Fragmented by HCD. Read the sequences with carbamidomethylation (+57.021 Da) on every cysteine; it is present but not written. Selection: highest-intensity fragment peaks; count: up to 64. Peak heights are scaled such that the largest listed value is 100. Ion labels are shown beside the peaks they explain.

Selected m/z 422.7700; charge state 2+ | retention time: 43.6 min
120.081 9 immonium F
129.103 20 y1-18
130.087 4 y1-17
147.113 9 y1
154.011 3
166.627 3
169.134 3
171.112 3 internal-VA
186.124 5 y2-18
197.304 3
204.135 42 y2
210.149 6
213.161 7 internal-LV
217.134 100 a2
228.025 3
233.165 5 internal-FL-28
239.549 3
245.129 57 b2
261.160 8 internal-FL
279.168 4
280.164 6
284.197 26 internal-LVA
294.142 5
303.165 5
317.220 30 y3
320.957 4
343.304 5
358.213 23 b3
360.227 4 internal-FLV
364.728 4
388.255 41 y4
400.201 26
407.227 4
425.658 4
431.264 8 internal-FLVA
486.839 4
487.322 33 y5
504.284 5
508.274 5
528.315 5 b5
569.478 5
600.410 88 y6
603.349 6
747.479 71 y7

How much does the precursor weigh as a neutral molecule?
In daltons, 843.525, from (m/z − 1.00728) × 2.

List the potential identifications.
PFLVALGK
Match confidence: 99%

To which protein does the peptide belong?
PDZ and LIM domain protein 5 (PDLIM5, Q96HC4), residues 430 to 437.